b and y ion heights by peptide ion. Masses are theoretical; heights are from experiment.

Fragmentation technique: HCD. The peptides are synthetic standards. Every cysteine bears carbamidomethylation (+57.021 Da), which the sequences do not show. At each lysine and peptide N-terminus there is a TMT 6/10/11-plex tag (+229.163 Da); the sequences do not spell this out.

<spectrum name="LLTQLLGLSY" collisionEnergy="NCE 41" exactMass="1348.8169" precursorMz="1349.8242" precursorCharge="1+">
<peaks>
<ion mz="343.2543" intensity="36" ion="b1"/>
<ion mz="382.1973" intensity="100" ion="y3"/>
<ion mz="456.3383" intensity="20" ion="b2"/>
<ion mz="557.3860" intensity="15" ion="b3"/>
<ion mz="685.4446" intensity="18" ion="b4"/>
<ion mz="798.5287" intensity="5" ion="b5"/>
<ion mz="911.6127" intensity="1" ion="b6"/>
</peaks>
</spectrum>

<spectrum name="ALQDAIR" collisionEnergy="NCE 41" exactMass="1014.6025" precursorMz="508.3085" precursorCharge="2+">
<peaks>
<ion mz="175.1190" intensity="69" ion="y1"/>
<ion mz="288.2030" intensity="5" ion="y2"/>
<ion mz="301.2073" intensity="28" ion="b1"/>
<ion mz="359.2401" intensity="63" ion="y3"/>
<ion mz="414.2914" intensity="26" ion="b2"/>
<ion mz="474.2671" intensity="5" ion="y4"/>
<ion mz="542.3500" intensity="16" ion="b3"/>
<ion mz="602.3256" intensity="4" ion="y5"/>
<ion mz="657.3769" intensity="100" ion="b4"/>
<ion mz="715.4097" intensity="9" ion="y6"/>
<ion mz="728.4140" intensity="28" ion="b5"/>
</peaks>
</spectrum>

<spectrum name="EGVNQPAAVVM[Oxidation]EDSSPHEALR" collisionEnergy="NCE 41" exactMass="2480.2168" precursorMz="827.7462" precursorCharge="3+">
<peaks>
<ion mz="175.1190" intensity="21" ion="y1"/>
<ion mz="288.2030" intensity="3" ion="y2"/>
<ion mz="359.2401" intensity="16" ion="y3"/>
<ion mz="405.2169" intensity="6" ion="y7 2+"/>
<ion mz="416.2343" intensity="17" ion="b2"/>
<ion mz="488.2827" intensity="4" ion="y4"/>
<ion mz="515.3027" intensity="43" ion="b3"/>
<ion mz="625.3416" intensity="4" ion="y5"/>
<ion mz="629.3456" intensity="35" ion="b4"/>
<ion mz="722.3944" intensity="28" ion="y6"/>
<ion mz="757.4042" intensity="100" ion="b5"/>
<ion mz="809.4265" intensity="6" ion="y7"/>
<ion mz="896.4584" intensity="35" ion="y8"/>
<ion mz="925.4941" intensity="14" ion="b7"/>
<ion mz="996.5312" intensity="27" ion="b8"/>
<ion mz="1011.4854" intensity="12" ion="y9"/>
<ion mz="1095.5996" intensity="12" ion="b9"/>
<ion mz="1140.5280" intensity="15" ion="y10"/>
</peaks>
</spectrum>

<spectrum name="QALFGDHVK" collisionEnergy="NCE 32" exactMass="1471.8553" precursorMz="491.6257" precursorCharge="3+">
<peaks>
<ion mz="120.0811" intensity="15" ion="immonium F"/>
<ion mz="306.7052" intensity="43" ion="y3 2+"/>
<ion mz="358.2288" intensity="10" ion="b1"/>
<ion mz="364.2186" intensity="6" ion="y4 2+"/>
<ion mz="376.2757" intensity="100" ion="y1"/>
<ion mz="392.7294" intensity="7" ion="y5 2+"/>
<ion mz="429.2659" intensity="25" ion="b2"/>
<ion mz="466.2636" intensity="7" ion="y6 2+"/>
<ion mz="475.3441" intensity="77" ion="y2"/>
<ion mz="499.7665" intensity="32" ion="b7 2+"/>
<ion mz="522.8056" intensity="2" ion="y7 2+"/>
<ion mz="542.3500" intensity="33" ion="b3"/>
<ion mz="549.3007" intensity="6" ion="b8 2+"/>
<ion mz="558.3242" intensity="6" ion="y8 2+"/>
<ion mz="612.4031" intensity="10" ion="y3"/>
<ion mz="689.4184" intensity="11" ion="b4"/>
<ion mz="727.4300" intensity="2" ion="y4"/>
<ion mz="746.4398" intensity="7" ion="b5"/>
<ion mz="784.4515" intensity="9" ion="y5"/>
<ion mz="861.4668" intensity="72" ion="b6"/>
<ion mz="931.5199" intensity="3" ion="y6"/>
<ion mz="998.5257" intensity="3" ion="b7"/>
</peaks>
</spectrum>

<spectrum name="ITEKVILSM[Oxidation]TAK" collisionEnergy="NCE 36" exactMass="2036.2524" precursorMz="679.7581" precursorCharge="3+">
<peaks>
<ion mz="343.2543" intensity="21" ion="b1"/>
<ion mz="376.2757" intensity="23" ion="y1"/>
<ion mz="444.3019" intensity="6" ion="b2"/>
<ion mz="447.3128" intensity="39" ion="y2"/>
<ion mz="465.8049" intensity="27" ion="b4 2+"/>
<ion mz="515.3391" intensity="73" ion="b5 2+"/>
<ion mz="548.3605" intensity="27" ion="y3"/>
<ion mz="571.8811" intensity="100" ion="b6 2+"/>
<ion mz="573.3445" intensity="10" ion="b3"/>
<ion mz="628.4232" intensity="65" ion="b7 2+"/>
<ion mz="671.9391" intensity="33" ion="b8 2+"/>
<ion mz="695.3959" intensity="5" ion="y4"/>
<ion mz="732.9648" intensity="3" ion="y9 2+"/>
<ion mz="745.4568" intensity="5" ion="b9 2+"/>
<ion mz="782.4280" intensity="13" ion="y5"/>
<ion mz="795.9807" intensity="3" ion="b10 2+"/>
<ion mz="848.0099" intensity="7" ion="y11 2+"/>
<ion mz="895.5120" intensity="12" ion="y6"/>
<ion mz="930.6024" intensity="7" ion="b4"/>
<ion mz="1008.5961" intensity="4" ion="y7"/>
<ion mz="1029.6709" intensity="8" ion="b5"/>
<ion mz="1107.6646" intensity="2" ion="y8"/>
<ion mz="1142.7549" intensity="7" ion="b6"/>
<ion mz="1255.8390" intensity="5" ion="b7"/>
<ion mz="1342.8710" intensity="2" ion="b8"/>
<ion mz="1661.9912" intensity="6" ion="b11"/>
</peaks>
</spectrum>

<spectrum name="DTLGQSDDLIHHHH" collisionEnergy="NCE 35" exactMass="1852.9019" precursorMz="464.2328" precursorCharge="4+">
<peaks>
<ion mz="156.0768" intensity="57" ion="y1"/>
<ion mz="284.1304" intensity="3" ion="y4 2+"/>
<ion mz="293.1357" intensity="12" ion="y2"/>
<ion mz="340.6724" intensity="3" ion="y5 2+"/>
<ion mz="345.1971" intensity="33" ion="b1"/>
<ion mz="397.2144" intensity="5" ion="y6 2+"/>
<ion mz="430.1946" intensity="12" ion="y3"/>
<ion mz="446.2448" intensity="100" ion="b2"/>
<ion mz="454.7279" intensity="7" ion="y7 2+"/>
<ion mz="512.2414" intensity="5" ion="y8 2+"/>
<ion mz="555.7574" intensity="15" ion="y9 2+"/>
<ion mz="559.3289" intensity="24" ion="b3"/>
<ion mz="567.2535" intensity="13" ion="y4"/>
<ion mz="616.3503" intensity="17" ion="b4"/>
<ion mz="648.2974" intensity="4" ion="y11 2+"/>
<ion mz="680.3375" intensity="5" ion="y5"/>
<ion mz="744.4089" intensity="2" ion="b5"/>
<ion mz="793.4216" intensity="2" ion="y6"/>
<ion mz="908.4485" intensity="1" ion="y7"/>
<ion mz="1110.5076" intensity="1" ion="y9"/>
</peaks>
</spectrum>